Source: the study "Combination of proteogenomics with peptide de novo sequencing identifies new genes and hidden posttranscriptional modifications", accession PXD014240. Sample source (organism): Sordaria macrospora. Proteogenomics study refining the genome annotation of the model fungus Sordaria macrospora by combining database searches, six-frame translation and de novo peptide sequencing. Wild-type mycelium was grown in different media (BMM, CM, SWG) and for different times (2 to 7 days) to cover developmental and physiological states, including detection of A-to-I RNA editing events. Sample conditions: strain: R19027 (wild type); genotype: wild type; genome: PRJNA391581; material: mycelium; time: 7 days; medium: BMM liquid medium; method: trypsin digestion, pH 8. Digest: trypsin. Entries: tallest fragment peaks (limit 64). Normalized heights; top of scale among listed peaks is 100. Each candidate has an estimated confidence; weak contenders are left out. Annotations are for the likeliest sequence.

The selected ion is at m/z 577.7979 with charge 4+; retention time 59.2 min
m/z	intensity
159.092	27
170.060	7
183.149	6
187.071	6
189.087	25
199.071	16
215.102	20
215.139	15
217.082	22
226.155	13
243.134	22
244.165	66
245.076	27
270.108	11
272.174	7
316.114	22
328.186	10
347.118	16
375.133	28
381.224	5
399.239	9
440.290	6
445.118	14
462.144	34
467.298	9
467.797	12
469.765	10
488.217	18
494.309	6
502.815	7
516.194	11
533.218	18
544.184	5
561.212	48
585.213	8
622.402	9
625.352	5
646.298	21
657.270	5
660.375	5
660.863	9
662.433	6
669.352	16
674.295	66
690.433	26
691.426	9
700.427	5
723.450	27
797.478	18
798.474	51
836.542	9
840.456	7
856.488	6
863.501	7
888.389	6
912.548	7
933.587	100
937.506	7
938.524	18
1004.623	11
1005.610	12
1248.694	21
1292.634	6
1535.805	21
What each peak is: 244.165 y(2)+ +PK, 381.224 y(3)+ +H, 494.309 y(4)+ +L, 622.402 y(5)+ +K, 723.450 y(6)+ +T, 836.542 y(7)+ +L, 933.587 y(8)+ +P, 467.298 y(8)++, 1004.623 y(9)+ +A, 502.815 y(9)++, 1248.694 y(11)+ +DE, 660.375 y(12)++ +A, 1535.805 y(14)+ +DT, 347.118 b(2)+ +WC(cam), 462.144 b(3)+ +D, 561.212 b(4)+ +V, 674.295 b(5)+ +L, 888.389 b(7)+ +VD, 226.155 y(2)-H2O+, 533.218 a(4)+, 646.298 a(5)+, 187.071 internal AD, 189.087 internal DT-CO, 199.071 internal DT-H2O, 215.102 internal DV, 215.139 internal LT, 217.082 internal DT, 245.076 internal DE, 316.114 internal ADE, 328.186 internal DVL, 375.133 internal C(cam)DV, 440.290 internal PLTK, 488.217 internal C(cam)DVL, 690.433 internal PLTKLH, 159.092 W immonium
Proposed peptides:
  WC(cam)DVLVDTADEAPLTKLHPK - secure, 99%
Calculated mass: 2307.1569 Da
Mass error: +2.4 ppm
Bonds covered: 16 of 19
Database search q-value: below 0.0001